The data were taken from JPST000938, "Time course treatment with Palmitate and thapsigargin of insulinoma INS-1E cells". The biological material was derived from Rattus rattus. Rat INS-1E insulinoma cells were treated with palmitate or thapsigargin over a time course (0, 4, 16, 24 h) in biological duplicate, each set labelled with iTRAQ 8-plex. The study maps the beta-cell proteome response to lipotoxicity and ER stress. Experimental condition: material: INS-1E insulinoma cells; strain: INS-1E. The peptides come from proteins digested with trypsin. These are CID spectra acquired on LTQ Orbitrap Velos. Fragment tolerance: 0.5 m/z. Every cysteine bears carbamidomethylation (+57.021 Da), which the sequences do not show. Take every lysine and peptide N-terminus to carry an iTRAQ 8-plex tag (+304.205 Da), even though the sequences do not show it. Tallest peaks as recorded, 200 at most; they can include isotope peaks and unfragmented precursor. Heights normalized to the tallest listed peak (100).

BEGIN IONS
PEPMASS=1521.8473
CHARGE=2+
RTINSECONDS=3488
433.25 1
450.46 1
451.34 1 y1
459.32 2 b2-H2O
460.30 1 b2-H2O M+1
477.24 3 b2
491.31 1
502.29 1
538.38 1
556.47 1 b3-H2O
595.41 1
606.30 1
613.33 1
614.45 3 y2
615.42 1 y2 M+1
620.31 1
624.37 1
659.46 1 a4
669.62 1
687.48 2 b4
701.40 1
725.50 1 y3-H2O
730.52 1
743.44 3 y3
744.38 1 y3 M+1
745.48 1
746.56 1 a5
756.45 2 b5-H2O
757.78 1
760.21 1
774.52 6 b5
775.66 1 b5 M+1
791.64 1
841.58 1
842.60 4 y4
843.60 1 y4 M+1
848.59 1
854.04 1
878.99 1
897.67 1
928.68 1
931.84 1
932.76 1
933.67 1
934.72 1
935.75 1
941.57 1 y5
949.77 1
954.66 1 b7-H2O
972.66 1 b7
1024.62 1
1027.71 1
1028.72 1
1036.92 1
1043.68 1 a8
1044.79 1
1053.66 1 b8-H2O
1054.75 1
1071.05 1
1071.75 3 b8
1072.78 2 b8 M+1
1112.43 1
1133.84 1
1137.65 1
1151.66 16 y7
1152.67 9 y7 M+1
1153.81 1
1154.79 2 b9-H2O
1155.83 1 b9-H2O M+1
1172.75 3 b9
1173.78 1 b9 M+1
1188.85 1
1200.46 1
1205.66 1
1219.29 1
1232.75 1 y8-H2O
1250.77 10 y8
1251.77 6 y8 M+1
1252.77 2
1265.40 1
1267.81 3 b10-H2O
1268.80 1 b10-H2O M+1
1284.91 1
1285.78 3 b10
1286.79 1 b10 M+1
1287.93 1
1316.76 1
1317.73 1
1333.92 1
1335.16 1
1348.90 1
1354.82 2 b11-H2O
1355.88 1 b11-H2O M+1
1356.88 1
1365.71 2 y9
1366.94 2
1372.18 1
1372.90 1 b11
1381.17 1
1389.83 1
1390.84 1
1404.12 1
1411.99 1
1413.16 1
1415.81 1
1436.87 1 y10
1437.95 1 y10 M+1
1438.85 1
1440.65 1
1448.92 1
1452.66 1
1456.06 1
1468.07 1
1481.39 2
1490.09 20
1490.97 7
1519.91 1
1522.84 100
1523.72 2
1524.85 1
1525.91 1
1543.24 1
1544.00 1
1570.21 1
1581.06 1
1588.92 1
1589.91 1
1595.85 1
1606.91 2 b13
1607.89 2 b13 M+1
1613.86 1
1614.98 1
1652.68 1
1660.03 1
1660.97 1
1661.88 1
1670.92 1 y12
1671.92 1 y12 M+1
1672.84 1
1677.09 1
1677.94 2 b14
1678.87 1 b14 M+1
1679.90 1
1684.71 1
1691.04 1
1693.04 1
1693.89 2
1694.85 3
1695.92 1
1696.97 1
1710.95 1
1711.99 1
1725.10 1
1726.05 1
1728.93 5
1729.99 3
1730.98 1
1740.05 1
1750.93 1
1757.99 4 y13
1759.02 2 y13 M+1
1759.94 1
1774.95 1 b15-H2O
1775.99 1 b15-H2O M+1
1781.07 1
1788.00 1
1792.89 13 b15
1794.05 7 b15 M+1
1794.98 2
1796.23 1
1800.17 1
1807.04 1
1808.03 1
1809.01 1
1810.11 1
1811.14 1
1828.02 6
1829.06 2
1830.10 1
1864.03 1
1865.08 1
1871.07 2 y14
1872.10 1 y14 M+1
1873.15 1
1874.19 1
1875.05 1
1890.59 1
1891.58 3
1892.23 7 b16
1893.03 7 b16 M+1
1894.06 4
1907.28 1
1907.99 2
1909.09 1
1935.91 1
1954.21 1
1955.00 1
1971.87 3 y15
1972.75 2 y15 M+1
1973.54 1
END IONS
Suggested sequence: ATPLSPTVTLSM(ox)SADVPLVVEYK
Certainty: almost certain
Other contenders: n/a
Mods: oxidation on M12
Formula: C123[13C]14H228N30[15N]2O42S
Cleavages seen: 17 of 22
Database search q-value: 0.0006
Residues whose order the peaks leave open: A1-T2, P3-L4, P6-T7, M12-S13, P17-L18